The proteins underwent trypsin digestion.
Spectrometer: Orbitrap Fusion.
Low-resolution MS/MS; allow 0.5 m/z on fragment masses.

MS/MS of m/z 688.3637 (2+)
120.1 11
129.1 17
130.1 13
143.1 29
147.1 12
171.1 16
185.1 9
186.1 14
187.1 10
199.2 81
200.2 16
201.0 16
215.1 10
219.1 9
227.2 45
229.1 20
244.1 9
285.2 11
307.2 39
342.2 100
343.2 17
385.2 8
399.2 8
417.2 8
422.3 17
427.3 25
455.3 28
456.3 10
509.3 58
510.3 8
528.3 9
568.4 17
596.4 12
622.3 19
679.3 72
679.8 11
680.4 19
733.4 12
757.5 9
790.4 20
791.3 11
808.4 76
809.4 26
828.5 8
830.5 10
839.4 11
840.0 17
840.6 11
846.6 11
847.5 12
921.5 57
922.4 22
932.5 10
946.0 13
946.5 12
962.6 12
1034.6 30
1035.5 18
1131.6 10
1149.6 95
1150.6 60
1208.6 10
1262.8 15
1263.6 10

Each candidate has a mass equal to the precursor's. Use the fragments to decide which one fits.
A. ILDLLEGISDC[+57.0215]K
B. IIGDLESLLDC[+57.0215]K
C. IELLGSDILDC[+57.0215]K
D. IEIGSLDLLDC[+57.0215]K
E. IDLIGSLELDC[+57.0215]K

A, that is, ILDLLEGISDC[+57.0215]K. Matches (b and y ions) = 15 for A, 7 for B, 5 for C, 5 for D and 9 for E.

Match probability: 99%
Fragment ions:
y1 147.1
y2 307.2
y3 422.3
y4 509.3
y5 622.3
y6 679.3
y7 808.4
y8 921.5
y9 1034.6
y10 1149.6
y11 1262.8
b2 227.2
b3 342.2
b4 455.3
b5 568.4
y1-H2O 129.1
y7-H2O 790.4
a2 199.2
a4 427.3
b4 isotope 456.3
y4 isotope 510.3
y7 isotope 809.4
y8 isotope 922.4
y9 isotope 1035.5
y10 isotope 1150.6
y11 isotope 1263.6